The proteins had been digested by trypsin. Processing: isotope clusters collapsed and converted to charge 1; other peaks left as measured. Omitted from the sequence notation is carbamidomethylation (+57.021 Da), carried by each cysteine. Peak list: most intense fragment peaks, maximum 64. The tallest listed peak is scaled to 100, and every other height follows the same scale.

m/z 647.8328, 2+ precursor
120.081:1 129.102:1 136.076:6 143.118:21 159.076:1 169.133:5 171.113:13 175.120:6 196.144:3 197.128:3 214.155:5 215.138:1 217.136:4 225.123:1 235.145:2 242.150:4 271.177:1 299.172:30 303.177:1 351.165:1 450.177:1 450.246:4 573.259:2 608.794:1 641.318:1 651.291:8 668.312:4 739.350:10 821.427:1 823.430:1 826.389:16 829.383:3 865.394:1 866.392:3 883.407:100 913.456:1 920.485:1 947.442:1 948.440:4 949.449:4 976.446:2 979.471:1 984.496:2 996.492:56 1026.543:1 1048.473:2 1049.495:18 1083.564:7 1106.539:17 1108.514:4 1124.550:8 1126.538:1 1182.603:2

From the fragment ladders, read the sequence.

Precursor: m/z 647.8328; charge: 2+; neutral mass: 1293.651 Da.

y series, C-terminal end first, starting from the mass of water plus a proton (19.018):
y1 175.120: +156.102 = R
y2 303.177: +128.057 = Q
y3 450.246: +147.069 = F
y? 668.312: +218.066 = a mass that would fit A + M(+15.99), or M + S
y? 739.350: +71.038 = A
y? 826.389: +87.039 = S
y? 883.407: +57.018 = G
y? 996.492: +113.085 = L/I
y? 1124.550: +128.058 = Q
The gap from the last y ion to the whole peptide (MH+) is 170.11, which corresponds to a mass that would fit A + V, or G + L/I

Here is the b series, read from the N-terminus and starting from a proton (1.007):
b2 171.113: +170.106 = a mass that would fit A + V, or G + L/I
b3 299.172: +128.059 = Q

That gives [170.106 Da]QLGSA[218.066 Da]FQR; these steps do not settle the rest. Mass does not tell L from I, so L stands for either.

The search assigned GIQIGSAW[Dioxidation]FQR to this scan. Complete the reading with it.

170.106 Da is GI, whose residues add up to 170.106.
218.066 Da is W[Dioxidation], whose residues add up to 218.069.
Peptide mass: 1293.647 Da (calculated).

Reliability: good, 90%
What each peak is: 120.081 immonium F; 143.118 a2; 159.076 internal SA; 171.113 b2; 175.120 y1; 214.155 internal IQ-CO; 242.150 internal IQ; 271.177 a3; 299.172 b3; 303.177 y2; 450.246 y3; 651.291 y4-NH3; 668.312 y4; 739.350 y5; 826.389 y6; 865.394 y7-H2O; 883.407 y7; 979.471 y8-NH3; 996.492 y8; 1106.539 y9-H2O; 1124.550 y9